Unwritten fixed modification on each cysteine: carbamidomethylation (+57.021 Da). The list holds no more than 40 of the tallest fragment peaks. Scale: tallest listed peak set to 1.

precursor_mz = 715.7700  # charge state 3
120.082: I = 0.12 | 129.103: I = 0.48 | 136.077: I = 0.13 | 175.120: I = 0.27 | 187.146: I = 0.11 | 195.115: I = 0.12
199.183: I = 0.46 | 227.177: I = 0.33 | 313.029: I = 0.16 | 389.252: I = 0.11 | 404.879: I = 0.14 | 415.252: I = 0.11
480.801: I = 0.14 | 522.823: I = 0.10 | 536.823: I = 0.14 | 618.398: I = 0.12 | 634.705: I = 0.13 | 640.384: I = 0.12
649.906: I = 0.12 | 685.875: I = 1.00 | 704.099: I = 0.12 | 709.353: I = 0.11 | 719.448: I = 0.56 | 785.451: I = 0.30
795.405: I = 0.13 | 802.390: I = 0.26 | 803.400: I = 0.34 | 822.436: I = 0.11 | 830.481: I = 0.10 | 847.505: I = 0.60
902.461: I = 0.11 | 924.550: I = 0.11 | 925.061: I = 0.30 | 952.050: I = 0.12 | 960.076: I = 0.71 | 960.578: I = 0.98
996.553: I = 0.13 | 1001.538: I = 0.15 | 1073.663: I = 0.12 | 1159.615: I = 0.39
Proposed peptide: LLAKNRQTFLLQTTKLTR - near certain
Modified residues: none | Formula: C96H169N29O26 | Monoisotopic mass: 2144.2794 Da | Backbone bonds with an ion: 9 of 17 | Taxon: Homo sapiens | Order taken from the database: K4-F9, T14-K15, L16-T17
Assigned peaks: 175.120 = y1+ | 389.252 = y3+ | 618.398 = y5+ | 719.448 = y6+ | 847.505 = y7+ | 960.578 = y8+ | 480.801 = y8++ | 1073.663 = y9+ | 924.550 = y15++ | 960.076 = y16++ | 640.384 = y16+++ | 227.177 = b2+ | 536.823 = b9++ | 649.906 = b11++ | 830.481 = y7-NH3+ | 415.252 = y7-H2O++ | 199.183 = a2+ | 120.082 = F immonium

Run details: Organism(s): Homo sapiens. Protein cleavage by trypsin. The spectra were recorded with HCD fragmentation.